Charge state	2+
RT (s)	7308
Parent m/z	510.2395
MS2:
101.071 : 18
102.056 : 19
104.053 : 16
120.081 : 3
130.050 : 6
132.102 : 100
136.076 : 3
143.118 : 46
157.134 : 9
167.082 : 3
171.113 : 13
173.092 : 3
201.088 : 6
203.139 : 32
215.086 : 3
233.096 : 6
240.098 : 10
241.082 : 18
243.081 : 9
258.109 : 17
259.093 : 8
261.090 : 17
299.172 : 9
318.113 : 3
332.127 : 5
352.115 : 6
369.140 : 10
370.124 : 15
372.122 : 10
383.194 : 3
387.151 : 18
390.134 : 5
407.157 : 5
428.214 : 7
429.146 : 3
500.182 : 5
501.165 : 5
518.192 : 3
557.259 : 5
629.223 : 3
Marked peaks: y1 +L (132.10), y2 +A (203.14), b2 +GI (171.11), b3 +Q (299.17), b4 +E (428.21), b5 +E (557.26), a2 (143.12), internal-EA-CO (173.09), internal-EA (201.09), internal-EM-CO (233.10), internal-QE-H2O (240.10), internal-EE-H2O (241.08), internal-EM-H2O (243.08), internal-QE (258.11), internal-EE (259.09), internal-EM (261.09), internal-MEA (332.13), internal-QEE-H2O (369.14), internal-EEM-H2O (372.12), internal-QEE (387.15), internal-EEM (390.13), internal-QEEM (518.19), Q immonium (101.07), E immonium (102.06), M immonium (104.05)
Interpretation: GIQEEMEAL
How sure: 99%
PTMs: none; Molecular formula: C42H70N10O17S; Calculated monoisotopic mass: 1018.4641 Da; Precursor error: +0.3 ppm; Intensity explained: 85%; Backbone bonds with an ion: 6 of 8; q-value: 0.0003; Organism: Homo sapiens; Observed mass: 1018.464 Da; Stretches of unproven order: G1-I2, M6-E7

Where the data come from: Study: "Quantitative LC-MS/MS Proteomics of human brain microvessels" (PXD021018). The sample derives from Homo sapiens. Sample details: material: brain microvessels; extract: tryptic peptides (FASP). Digestion protease: trypsin. Acquisition: HCD on Q Exactive HF.